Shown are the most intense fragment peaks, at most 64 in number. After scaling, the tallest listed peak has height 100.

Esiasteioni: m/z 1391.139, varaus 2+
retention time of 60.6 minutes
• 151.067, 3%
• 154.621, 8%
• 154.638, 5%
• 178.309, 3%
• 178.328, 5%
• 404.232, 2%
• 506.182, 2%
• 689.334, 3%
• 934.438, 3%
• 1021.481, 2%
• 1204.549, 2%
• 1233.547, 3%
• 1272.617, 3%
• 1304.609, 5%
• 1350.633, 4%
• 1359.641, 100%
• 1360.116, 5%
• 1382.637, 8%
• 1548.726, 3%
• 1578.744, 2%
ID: SSPM(+15.99)GELFRPDNMVAAQSSAGNNWAK
Certainty: about even, 60%
Precursor neutral mass: 2780.263 Da
What each peak is: 404.23: y3, 689.33: y6, 934.44: y9, 1021.48: b9, 1204.55: y12, 1233.55: b11, 1382.64: p-NH3++, 1548.73: y15

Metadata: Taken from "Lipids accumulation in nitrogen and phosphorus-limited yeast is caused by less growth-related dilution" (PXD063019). The study's record names Yarrowia lipolytica and Rhodotorula toruloides. Experimental condition: strain: IFO0880; material: cells; method: label-free data-dependent acquisition, Orbitrap Fusion Lumos. Digestion protease: trypsin. Fragmentation | HCD.